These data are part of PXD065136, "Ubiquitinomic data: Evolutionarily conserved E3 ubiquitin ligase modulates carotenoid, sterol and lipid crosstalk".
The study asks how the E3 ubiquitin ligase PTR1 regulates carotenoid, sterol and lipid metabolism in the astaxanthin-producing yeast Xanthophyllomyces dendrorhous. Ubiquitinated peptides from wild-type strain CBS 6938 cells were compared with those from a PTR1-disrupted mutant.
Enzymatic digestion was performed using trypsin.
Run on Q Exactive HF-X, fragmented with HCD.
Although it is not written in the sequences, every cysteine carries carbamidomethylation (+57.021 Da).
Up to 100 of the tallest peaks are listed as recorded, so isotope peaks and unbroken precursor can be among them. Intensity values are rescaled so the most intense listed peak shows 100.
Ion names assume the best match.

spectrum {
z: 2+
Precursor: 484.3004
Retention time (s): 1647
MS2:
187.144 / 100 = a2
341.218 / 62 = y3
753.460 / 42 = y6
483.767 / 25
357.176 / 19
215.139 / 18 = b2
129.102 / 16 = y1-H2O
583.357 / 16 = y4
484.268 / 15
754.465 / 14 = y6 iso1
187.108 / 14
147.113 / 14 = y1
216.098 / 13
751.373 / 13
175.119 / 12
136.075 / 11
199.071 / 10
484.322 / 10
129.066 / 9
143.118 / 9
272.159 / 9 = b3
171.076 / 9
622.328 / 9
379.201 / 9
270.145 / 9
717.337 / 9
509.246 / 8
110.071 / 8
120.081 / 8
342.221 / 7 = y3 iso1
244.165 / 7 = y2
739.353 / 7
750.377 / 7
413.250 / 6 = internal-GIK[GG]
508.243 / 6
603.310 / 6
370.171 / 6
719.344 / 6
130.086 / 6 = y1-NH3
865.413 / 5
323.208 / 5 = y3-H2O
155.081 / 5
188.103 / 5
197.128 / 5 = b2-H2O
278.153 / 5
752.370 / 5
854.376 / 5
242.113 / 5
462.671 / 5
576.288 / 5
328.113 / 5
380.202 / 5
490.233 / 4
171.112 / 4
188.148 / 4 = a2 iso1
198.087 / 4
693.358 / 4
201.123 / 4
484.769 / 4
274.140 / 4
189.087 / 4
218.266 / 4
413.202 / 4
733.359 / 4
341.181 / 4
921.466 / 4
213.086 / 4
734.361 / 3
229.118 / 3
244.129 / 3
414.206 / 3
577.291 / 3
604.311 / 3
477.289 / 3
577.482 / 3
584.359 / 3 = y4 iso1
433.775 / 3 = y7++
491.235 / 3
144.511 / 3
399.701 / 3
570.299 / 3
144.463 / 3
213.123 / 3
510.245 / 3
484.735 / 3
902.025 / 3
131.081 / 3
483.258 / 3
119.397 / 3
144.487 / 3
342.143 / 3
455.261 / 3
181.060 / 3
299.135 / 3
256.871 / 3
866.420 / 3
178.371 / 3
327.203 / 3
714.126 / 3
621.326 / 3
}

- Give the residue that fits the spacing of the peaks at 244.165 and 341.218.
  They sit 97.053 apart, and that matches proline (P) (residue mass 97.053).

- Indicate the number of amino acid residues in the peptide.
  Residue count: 8.

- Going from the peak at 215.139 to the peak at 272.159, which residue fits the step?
  With a residue mass of 57.021, glycine (G) matches the gap of 57.020.

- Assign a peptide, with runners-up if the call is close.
  TLGIK[GG]PPK
Est. probability: 0.99
Not ruled out: none close

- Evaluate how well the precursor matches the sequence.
  The calculated m/z comes out at 484.3004, for an error of 0.0 ppm.

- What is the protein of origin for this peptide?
  26S proteasome regulatory subunit 6A (A0A0F7SF99), residues 235 to 242.

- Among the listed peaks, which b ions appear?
  b2 and b3.